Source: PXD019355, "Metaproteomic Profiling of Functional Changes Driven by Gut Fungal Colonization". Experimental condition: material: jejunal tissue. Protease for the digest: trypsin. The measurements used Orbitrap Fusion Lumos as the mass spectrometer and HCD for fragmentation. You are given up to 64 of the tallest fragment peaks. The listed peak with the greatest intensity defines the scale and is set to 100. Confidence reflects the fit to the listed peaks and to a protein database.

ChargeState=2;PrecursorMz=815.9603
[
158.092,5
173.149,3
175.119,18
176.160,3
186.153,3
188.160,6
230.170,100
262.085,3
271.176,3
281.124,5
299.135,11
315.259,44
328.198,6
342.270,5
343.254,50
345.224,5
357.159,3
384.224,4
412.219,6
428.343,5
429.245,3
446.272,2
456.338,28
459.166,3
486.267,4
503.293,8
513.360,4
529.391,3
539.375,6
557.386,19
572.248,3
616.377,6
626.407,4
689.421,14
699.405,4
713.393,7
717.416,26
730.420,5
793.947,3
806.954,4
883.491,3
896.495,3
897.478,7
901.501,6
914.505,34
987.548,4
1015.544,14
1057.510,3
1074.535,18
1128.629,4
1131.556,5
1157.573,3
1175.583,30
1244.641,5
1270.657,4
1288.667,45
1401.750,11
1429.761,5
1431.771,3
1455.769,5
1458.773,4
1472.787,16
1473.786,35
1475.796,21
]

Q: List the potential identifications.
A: [+229.1629]-ILTC[+57.0215]PSNLGTGLR
Confidence in the match: confident

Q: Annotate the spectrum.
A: 230.170 (whole tag), 343.254 (b1), 1288.667 (y12), 315.259 (a1), 914.505 (y9), 1175.583 (y11), 456.338 (b2), 717.416 (b4), 557.386 (b3), 175.119 (y1), 1074.535 (y10), 689.421 (a4), 1015.544 (b7), 299.135 (internal-PSN), 503.293 (y5), 713.393 (y7-NH3), 897.478 (y9-NH3), 901.501 (b6), 616.377 (y6), 539.375 (b3-H2O), 412.219 (internal-PSNL), 328.198 (y3-NH3), 158.092 (y1-NH3), 345.224 (y3), 428.343 (a2), 281.124 (internal-PSN-H2O), 730.420 (y7), 486.267 (y5-NH3), 699.405 (b4-H2O), 987.548 (a7), 806.954 (prec-H2O++), 1270.657 (y12-H2O), 1128.629 (b8), 459.166 (internal-C[+57.0215]PSN), 429.245 (y4-NH3), 883.491 (b6-H2O), 529.391 (a3), 1057.510 (y10-NH3), 896.495 (y9-H2O), 1157.573 (y11-H2O), 262.085 (internal-TC[+57.0215]), 271.176 (y2-NH3), 446.272 (y4)

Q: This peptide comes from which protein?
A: Creatine kinase S-type, mitochondrial (Ckmt2, Q6P8J7), residues 314 to 326 (other genes whose proteins hold it: 2).